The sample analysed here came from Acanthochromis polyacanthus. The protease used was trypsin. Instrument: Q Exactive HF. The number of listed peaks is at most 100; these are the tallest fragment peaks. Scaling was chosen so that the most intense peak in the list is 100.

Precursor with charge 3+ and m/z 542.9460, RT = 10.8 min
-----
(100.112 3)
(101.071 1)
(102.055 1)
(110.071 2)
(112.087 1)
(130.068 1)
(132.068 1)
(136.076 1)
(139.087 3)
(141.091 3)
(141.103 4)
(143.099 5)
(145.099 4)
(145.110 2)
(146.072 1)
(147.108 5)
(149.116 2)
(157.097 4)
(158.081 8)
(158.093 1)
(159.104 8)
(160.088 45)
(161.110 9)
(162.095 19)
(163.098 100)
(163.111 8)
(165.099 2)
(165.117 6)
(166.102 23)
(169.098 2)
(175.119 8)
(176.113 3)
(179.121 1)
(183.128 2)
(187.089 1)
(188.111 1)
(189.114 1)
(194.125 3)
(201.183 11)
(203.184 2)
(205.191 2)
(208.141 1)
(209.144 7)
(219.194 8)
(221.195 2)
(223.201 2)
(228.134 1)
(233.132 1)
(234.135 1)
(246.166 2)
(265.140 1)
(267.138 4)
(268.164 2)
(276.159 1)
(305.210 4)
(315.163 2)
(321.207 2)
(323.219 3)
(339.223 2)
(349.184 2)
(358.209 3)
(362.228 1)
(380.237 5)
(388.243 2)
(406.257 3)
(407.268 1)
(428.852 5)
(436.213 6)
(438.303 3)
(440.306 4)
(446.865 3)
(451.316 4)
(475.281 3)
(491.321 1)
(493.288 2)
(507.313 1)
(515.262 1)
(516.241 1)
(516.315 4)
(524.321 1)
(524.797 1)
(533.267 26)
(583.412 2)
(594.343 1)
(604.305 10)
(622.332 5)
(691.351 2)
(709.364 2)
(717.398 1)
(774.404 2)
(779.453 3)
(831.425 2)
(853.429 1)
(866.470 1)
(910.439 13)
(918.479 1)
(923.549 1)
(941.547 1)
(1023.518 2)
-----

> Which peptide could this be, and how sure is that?
[iTRAQ8plex]-TSESSGGLAPSSSR
Estimated probability: 99%

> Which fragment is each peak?
533.27 y5, 910.44 b7, 604.31 y6, 175.12 y1, 436.21 y4, 622.33 b3, 267.14 y5++, 305.21 cleaved tag, 406.26 b1, 475.28 b2-H2O, 315.16 int(SGGL), 831.43 y9, 493.29 b2, 709.36 b4, 1023.52 b8, 691.35 b4-H2O, 774.40 y8, 349.18 y3, 515.26 y5-H2O, 112.09 R-NH3 immonium, 516.24 y5-NH3, 102.06 E immonium, 158.09 y1-NH3, 717.40 y7, 853.43 b6, 918.48 y10, 228.13 int(GGL), 594.34 a3

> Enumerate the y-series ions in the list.
y1, y3, y4, y5, y6, y7, y8, y9 and y10.

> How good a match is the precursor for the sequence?
The computed m/z is 542.9461; the error is therefore -0.1 ppm.